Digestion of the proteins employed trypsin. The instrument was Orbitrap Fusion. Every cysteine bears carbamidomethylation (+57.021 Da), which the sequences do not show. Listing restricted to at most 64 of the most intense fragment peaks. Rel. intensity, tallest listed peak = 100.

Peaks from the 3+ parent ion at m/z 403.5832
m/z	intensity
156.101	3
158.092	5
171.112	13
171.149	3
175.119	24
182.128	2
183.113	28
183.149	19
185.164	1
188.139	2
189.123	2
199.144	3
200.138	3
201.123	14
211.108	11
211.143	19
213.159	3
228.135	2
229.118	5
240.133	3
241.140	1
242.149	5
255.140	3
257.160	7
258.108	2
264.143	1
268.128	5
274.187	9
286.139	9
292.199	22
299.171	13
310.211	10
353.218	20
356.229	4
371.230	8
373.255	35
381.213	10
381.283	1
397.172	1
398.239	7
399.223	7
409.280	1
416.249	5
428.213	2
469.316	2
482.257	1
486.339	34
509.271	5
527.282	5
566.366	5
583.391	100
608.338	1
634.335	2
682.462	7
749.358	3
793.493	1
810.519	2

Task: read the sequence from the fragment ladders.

Precursor record: m/z 403.5832 | charge 3+ | neutral mass 1207.728 Da.

Reading from the C-terminal end, the y series starts at water plus a proton (19.018):
y1 175.119: +156.101 = R
y2 274.187: +99.068 = V
y3 373.255: +99.068 = V
y4 486.339: +113.084 = L/I
y5 583.391: +97.052 = P
y6 682.462: +99.071 = V
y7 810.519: +128.057 = Q
Remaining mass between the last y ion and MH+: 398.22 = an unresolved gap

b ions, from the N-terminus, starting at a proton (1.007):
b2 229.118: +228.111 = tentatively D + L/I, or E + V, or M + P, order unknown
b3 286.139: +57.021 = G
b4 399.223: +113.084 = L/I
b5 527.282: +128.059 = Q

That gives {228.111}GLQVPLVVR; these steps do not settle the rest. Each L may be isoleucine.

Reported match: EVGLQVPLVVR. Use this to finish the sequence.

228.111: EV, 228.111 by calculation
Total: 1207.729 Da calculated, 1207.728 Da from the precursor.

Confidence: 99%
What each peak is:
158.092  y1-NH3
171.112  int. GL
171.149  int. VV-CO
175.119  y1
183.149  int. PL-CO
185.164  int. LV-CO
199.144  int. VV
200.138  int. QV-CO
201.123  a2
211.108  b2-H2O
211.143  int. PL
213.159  int. LV
228.135  int. QV
229.118  b2
242.149  int. LQ
257.160  y2-NH3
268.128  b3-H2O
274.187  y2
286.139  b3
292.199  y5 2+
299.171  int. GLQ
310.211  int. VPL
356.229  y3-NH3
371.230  a4
373.255  y3
381.213  b4-H2O
398.239  int. VGLQ
399.223  b4
409.280  int. VPLV
469.316  y4-NH3
486.339  y4
509.271  b5-H2O
527.282  b5
566.366  y5-NH3
583.391  y5
608.338  b6-H2O
682.462  y6
793.493  y7-NH3
810.519  y7